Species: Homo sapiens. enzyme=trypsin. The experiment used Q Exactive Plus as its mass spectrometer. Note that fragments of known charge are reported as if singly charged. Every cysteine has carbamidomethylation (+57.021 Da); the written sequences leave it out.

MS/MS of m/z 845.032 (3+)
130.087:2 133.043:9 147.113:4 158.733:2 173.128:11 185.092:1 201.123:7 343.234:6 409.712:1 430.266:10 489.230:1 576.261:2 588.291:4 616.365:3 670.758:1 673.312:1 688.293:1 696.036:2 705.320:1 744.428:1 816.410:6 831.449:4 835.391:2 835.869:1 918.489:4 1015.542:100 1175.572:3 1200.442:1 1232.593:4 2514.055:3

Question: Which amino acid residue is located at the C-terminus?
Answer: K, lysine.

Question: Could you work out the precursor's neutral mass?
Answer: By the relation M = (m/z − 1.00728) × 3, M is 2532.074 Da.

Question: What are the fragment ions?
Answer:
1015.542	y10
173.128	a2
430.266	y4
133.043	imm. C(cam)
201.123	b2
343.234	y3
1232.593	y12
831.449	y8
588.291	y11^2
147.113	y1
918.489	y9
616.365	y6
1175.572	y11
576.261	b6
130.087	y1-NH3
744.428	y7
185.092	PS internal
1200.442	b11
705.320	b7-H2O
489.230	b5

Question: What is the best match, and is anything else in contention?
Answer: TVSSNSFCSDDTGCPSSQSVSPVK
Probability: 99%